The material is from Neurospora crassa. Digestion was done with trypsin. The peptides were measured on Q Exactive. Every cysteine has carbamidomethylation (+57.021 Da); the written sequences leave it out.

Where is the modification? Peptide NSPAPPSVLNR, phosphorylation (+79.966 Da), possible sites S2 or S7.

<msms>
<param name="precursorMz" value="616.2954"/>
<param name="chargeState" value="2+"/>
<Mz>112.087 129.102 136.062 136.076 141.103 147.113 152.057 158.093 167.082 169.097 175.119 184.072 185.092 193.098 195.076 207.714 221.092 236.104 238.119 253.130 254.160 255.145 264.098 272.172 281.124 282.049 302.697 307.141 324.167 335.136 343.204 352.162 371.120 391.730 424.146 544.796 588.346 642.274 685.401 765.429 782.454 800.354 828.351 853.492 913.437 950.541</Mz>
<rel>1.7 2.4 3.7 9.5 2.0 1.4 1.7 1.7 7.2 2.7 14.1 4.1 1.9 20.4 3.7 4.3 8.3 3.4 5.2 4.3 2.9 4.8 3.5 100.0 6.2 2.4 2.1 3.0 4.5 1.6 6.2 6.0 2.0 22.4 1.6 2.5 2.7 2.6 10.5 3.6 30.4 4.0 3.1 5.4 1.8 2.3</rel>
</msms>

On the basis of y7++ at 391.730, y6 at 685.401 and y7 at 782.454, the site that fits is S2, not S7. Answer: S2 (NS[+79.9663]PAPPSVLNR).

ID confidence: 0.99
Matched peaks:
mz,ion
112.087,Imm-R-NH3
158.093,y1-NH3
175.119,y1
184.072,b2-H3PO4
281.124,b3-H3PO4
282.049,b2
343.204,y6++
352.162,b4-H3PO4
391.730,y7++
588.346,y5
685.401,y6
765.429,y7-NH3
782.454,y7
853.492,y8
950.541,y9